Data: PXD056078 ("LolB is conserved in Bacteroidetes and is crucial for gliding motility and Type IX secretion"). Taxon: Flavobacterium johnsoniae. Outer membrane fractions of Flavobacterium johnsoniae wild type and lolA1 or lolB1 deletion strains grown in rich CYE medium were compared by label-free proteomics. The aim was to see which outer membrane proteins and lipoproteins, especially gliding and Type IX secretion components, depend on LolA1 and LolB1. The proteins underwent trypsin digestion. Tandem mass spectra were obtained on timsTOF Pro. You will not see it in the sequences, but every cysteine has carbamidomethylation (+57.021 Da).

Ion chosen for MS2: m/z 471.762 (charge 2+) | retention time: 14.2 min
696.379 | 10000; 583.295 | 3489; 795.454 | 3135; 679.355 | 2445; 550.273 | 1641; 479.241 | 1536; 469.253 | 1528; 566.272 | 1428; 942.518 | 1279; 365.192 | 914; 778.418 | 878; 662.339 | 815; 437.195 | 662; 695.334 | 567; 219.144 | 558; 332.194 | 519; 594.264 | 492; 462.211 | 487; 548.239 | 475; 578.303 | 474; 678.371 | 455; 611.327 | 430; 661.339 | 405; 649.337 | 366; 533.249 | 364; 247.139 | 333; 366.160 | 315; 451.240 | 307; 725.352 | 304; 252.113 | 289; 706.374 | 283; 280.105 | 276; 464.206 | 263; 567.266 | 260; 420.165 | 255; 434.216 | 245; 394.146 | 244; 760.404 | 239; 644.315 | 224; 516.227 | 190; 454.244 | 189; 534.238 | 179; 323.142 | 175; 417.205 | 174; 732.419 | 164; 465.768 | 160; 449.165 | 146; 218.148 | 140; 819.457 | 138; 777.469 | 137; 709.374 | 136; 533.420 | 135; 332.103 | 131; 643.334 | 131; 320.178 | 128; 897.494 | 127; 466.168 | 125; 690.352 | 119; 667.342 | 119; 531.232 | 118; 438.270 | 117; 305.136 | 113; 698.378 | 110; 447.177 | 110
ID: FVLNHNAK (confidence 99%)
Formula: C43H67N13O11
Calculated mass: 941.5083 Da
Intensity explained: 62%
Protein: Calcineurin-like phosphoesterase (SAMN05444388_102505, A0A1M5JGP1)
What each peak is: 218.148 -> y(2); 332.194 -> y(3); 469.253 -> y(4); 583.295 -> y(5); 696.379 -> y(6); 795.454 -> y(7); 611.327 -> b(5); 451.240 -> y(4)-H2O; 566.272 -> y(5)-NH3; 679.355 -> y(6)-NH3; 778.418 -> y(7)-NH3; 942.518 -> precursor; 365.192 -> int. LNH